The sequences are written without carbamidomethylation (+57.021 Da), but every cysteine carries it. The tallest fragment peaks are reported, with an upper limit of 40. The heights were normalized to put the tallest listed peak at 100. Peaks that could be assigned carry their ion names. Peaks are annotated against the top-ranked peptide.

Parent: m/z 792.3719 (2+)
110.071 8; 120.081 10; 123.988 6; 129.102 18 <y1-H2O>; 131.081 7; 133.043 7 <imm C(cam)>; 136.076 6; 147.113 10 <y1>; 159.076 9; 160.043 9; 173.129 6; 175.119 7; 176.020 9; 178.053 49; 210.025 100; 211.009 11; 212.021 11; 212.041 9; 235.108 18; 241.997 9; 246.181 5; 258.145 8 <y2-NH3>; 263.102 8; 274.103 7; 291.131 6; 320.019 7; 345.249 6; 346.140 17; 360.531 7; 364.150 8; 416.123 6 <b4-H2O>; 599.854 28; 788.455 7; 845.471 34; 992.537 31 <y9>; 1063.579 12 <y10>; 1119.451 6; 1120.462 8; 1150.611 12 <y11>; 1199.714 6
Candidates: {"DCASSAQKSSLSSQK": 0.90}
Mods: only the fixed ones
Calculated monoisotopic mass: 1582.7257 Da
Error: +2.2 ppm
Bonds covered: 4 of 14
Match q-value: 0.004
Species: Mus musculus
Stretches of unproven order: D1-S4, Q7-Q14

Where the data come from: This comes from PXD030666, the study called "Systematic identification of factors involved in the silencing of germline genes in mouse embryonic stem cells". Sample from Mus musculus. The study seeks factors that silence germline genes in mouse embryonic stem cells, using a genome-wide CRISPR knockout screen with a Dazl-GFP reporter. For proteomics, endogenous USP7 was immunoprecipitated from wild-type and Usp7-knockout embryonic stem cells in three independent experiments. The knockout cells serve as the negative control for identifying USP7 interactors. Sample conditions: material: embryonic stem cells; genotype: Usp7 knockout; treatment: anti-USP7 immunoprecipitation; extract: USP7 immunoprecipitate. Proteins were subjected to digestion with trypsin. Instrument | Q Exactive Plus.